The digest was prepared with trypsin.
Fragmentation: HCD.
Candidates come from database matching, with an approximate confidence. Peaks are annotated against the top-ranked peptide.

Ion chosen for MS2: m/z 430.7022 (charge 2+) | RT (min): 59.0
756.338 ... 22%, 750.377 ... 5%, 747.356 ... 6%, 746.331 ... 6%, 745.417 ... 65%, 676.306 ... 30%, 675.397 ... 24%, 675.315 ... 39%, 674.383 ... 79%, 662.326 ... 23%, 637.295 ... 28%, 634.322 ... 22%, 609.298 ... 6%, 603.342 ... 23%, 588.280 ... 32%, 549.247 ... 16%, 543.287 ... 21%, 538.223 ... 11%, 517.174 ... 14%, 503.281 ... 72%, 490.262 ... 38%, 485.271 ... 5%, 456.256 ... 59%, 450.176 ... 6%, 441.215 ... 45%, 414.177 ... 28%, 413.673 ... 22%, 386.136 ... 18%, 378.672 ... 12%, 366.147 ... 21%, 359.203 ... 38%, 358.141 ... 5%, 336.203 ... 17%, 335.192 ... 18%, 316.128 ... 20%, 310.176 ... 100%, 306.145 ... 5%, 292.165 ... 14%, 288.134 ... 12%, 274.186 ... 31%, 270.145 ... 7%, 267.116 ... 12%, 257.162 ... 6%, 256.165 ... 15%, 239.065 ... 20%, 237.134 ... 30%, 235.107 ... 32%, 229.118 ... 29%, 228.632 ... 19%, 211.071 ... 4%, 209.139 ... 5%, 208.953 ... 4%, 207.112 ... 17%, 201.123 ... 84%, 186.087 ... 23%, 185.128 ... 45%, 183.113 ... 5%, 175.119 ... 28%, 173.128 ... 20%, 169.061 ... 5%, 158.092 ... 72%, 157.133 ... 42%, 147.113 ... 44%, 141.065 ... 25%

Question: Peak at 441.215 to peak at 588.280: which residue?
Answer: For a gap of 147.065, the match is phenylalanine (F), with residue mass 147.068.

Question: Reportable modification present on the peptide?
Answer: The answer is no.

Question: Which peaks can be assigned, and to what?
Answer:
147.113,y1+
158.092,a2+
169.061,b2-NH3+
186.087,b2+
288.134,internal ASF-H2O
292.165,y2-H2O+
306.145,internal ASF
310.176,y2+
366.147,internal SFM
441.215,y3+
588.280,y4+
675.315,y5+

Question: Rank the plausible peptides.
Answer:
#1 NASFMYK (confidence 99%)
Probable second peptide in the scan: IAAISEVR/2 at m/z 429.76, with y1+ 175.119, b2+ 185.128, b3+ 256.165, y2+ 274.186, y4+ 490.262, y5+ 603.342, y6+ 674.383, y7+ 745.417